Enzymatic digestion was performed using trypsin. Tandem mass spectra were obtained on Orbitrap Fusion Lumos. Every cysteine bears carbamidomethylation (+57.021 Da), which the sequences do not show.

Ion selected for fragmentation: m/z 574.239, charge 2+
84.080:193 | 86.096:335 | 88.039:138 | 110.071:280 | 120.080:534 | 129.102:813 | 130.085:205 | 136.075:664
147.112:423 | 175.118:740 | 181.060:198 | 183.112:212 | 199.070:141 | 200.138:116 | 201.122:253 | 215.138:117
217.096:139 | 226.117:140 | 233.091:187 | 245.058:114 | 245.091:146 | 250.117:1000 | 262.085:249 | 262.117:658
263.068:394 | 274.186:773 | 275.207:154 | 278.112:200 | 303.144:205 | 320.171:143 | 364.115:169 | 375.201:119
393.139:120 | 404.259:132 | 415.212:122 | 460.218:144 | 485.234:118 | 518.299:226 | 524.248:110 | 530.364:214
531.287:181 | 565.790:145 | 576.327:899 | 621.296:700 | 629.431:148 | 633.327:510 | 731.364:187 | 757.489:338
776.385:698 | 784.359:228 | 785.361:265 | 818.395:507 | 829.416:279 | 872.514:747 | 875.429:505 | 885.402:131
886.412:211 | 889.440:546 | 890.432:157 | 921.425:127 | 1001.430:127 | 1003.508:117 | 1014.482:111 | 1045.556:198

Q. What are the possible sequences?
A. M[Oxidation]DTYPYADR
Est. probability: 99%

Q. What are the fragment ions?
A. 88.04 = imm. D, 136.08 = imm. Y, 175.12 = y1+, 199.07 = b2-CH4SO+, 245.06 = b2-H2O+, 263.07 = b2+, 364.12 = b3+, 524.25 = y4+, 621.30 = y5+, 784.36 = y6+, 885.40 = y7+

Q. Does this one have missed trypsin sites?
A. Missed sites: 0.

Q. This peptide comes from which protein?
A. Alpha-amylase (CUC04_05330, A0A2G9IGJ1), residues 332 to 340 (other genes whose proteins hold it: 13).

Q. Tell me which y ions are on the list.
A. y1, y4, y5, y6 and y7.